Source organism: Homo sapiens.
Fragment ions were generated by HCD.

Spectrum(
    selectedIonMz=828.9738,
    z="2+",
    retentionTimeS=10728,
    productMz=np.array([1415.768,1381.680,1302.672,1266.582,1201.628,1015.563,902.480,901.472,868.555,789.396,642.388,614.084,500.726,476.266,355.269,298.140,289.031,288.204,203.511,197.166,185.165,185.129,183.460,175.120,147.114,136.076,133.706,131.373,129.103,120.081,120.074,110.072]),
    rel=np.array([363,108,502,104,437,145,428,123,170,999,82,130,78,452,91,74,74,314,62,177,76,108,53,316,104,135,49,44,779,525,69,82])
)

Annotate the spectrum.
* 175.12 = y1
* 288.20 = y2
* 476.27 = y4
* 789.40 = y7
* 902.48 = y8
* 1015.56 = y9
* 1201.63 = y11
* 1302.67 = y12
* 1415.77 = y13
* 355.27 = b3
* 642.39 = b6
* 868.56 = b8

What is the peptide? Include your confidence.
KLLTGELLPTDGMIR, 0.99

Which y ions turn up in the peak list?
y1, y2, y4, y7, y8, y9, y11, y12 and y13.